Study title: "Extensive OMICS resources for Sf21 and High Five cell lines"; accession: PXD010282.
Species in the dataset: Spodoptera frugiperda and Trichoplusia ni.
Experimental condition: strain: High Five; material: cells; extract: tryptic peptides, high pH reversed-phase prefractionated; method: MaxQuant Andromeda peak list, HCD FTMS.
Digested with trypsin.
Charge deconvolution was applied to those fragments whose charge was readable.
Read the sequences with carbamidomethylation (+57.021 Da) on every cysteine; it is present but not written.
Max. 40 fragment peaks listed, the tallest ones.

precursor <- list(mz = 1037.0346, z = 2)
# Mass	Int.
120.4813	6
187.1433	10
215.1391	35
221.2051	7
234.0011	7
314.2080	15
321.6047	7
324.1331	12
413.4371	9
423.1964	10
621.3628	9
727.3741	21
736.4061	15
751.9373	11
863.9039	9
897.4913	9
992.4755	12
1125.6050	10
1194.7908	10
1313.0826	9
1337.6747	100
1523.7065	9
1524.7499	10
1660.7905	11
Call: TLVVHADPDDLGIGGHELSK, 90%
Mods: none; Formula: C90H145N25O31; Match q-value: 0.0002; Protein's organism: Trichoplusia ni; Order not shown by the fragments: T1-L2, P8-D9, D10-L11, G12-I13, G14-K20
Explained peaks:
- a2, 187.1433
- b2, 215.1391
- b3, 314.2080
- internal-HAD, 324.1331
- internal-VHAD, 423.1964
- b6, 621.3628
- y7, 727.3741
- b7, 736.4061
- y9, 897.4913
- y11, 1125.6050
- y13, 1337.6747
- y15, 1523.7065
- y16, 1660.7905